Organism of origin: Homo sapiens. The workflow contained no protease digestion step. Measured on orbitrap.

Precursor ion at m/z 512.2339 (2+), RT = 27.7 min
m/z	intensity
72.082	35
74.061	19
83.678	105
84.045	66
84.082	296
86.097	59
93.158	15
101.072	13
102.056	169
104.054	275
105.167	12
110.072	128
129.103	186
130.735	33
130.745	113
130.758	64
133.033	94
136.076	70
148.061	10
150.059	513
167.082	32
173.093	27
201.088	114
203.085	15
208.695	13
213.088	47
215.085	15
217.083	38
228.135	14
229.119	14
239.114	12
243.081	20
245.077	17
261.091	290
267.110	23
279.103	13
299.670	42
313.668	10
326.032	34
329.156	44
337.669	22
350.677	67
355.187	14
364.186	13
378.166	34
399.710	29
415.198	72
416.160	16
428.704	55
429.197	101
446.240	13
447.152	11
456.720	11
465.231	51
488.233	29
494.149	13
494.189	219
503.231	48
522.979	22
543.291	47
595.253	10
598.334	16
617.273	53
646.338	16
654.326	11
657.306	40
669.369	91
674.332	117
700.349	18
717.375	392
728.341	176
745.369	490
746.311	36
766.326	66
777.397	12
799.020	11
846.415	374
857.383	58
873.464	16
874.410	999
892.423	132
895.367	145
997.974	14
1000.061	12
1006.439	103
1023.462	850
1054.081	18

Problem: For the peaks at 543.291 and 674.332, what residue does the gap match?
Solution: The residue mass of methionine (M) is 131.040, which matches the gap of 131.041.

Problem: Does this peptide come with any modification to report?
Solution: No.

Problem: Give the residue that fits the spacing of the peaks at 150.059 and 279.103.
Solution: For a gap of 129.044, the match is glutamate (E), with residue mass 129.043.

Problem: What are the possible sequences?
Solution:
1. KEREMAEM (0.99)

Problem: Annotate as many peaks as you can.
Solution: 874.410 [b7+], 1023.462 [precursor+], 150.059 [y1+], 745.369 [b6+], 717.375 [a6+], 846.415 [a7+], 84.082 [imm K-NH3], 261.091 [y2-H2O+], 104.054 [imm M], 728.341 [b6-NH3+], 102.056 [imm E], 895.367 [y7+], 674.332 [b5+], 201.088 [int(AE)], 429.197 [b7-NH3++], 415.198 [int(ERE)], 766.326 [y6+], 84.045 [imm E-H2O], 857.383 [b7-NH3+], 428.704 [b7-H2O++], 503.231 [precursor-H2O++], 543.291 [b4+], 329.156 [b5-NH3++], 657.306 [b5-NH3+], 488.233 [int(REMA)], 173.093 [int(AE-CO)], 337.669 [b5++], 646.338 [a5+], 203.085 [int(MA)], 364.186 [b6-H2O++], 279.103 [y2+]

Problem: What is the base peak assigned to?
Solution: Peak at m/z 874.410, assigned b7+: the first 7 residues (KEREMAE), charge 1+.

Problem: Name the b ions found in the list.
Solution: b4, b5, b6 and b7.